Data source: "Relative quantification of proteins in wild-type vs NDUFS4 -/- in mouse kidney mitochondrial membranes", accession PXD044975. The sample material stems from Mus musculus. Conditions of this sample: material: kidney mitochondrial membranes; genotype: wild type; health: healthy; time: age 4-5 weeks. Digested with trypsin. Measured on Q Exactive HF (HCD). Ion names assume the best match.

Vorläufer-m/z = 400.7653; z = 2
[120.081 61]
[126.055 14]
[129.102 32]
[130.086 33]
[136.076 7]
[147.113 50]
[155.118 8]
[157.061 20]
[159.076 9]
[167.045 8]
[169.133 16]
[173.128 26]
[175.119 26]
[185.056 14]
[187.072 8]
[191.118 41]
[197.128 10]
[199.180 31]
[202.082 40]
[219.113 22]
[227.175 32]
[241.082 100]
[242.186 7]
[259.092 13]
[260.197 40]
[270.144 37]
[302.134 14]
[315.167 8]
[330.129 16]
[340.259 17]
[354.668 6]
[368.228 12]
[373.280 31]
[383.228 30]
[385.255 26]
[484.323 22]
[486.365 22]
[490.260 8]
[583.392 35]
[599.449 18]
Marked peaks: 147.113 y1; 260.197 y2; 373.280 y3; 486.365 y4; 599.449 y5; 202.082 b2; 315.167 b3; 129.102 y1-H2O; 130.086 y1-NH3; 242.186 y2-H2O; 185.056 b2-NH3; 340.259 internal LLL
Rank 1: SNLLLLK
Estimated confidence: very strong, 98%
Calculated mass: 799.5167 Da
Error: -0.9 ppm
Cleavages seen: 5 of 6
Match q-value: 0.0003
Neutral mass: 799.516 Da